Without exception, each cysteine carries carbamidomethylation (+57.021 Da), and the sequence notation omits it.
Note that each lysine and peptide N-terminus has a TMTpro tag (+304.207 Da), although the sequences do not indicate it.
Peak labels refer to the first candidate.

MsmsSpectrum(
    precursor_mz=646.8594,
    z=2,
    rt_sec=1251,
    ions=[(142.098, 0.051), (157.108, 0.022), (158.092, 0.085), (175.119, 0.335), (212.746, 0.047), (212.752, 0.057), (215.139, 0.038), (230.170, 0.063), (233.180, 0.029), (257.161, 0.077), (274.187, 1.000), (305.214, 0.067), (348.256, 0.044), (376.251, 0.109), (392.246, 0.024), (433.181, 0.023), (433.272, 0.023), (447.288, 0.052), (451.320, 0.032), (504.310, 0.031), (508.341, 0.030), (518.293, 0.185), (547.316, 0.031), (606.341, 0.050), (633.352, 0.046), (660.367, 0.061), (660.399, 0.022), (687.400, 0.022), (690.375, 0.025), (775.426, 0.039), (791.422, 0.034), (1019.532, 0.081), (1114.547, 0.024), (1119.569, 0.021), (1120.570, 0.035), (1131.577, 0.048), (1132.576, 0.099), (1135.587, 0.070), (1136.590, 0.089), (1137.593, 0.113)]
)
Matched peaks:
- y1, 175.119
- y2, 274.187
- y6, 660.367
- b1, 376.251
- b2, 447.288
- b3, 504.310
- b4, 633.352
- b5, 690.375
- b6, 791.422
- b8, 1019.532
- y1-H2O, 157.108
- y1-NH3, 158.092
- y2-NH3, 257.161
- a1, 348.256
- internal TL, 215.139
- whole tag, 305.214
Possible sequences: {"AAGEGTLDVR": 0.99}
Modified residues: only the fixed ones
Chemical formula: C48[13C]7H94N14[15N]2O19
Calculated mass: 1291.7057 Da
Precursor mass error: -1.1 ppm
Share of listed intensity explained: 63%
Bonds covered: 8 of 9
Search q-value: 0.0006
Organism: Rattus norvegicus
Order not shown by the fragments: L7-D8

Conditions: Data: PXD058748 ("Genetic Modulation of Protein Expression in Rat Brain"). Organism of origin: Rattus norvegicus. The sample: material: whole brain. Digest: trypsin. The instrument in this experiment was Orbitrap Fusion; ions were fragmented by HCD.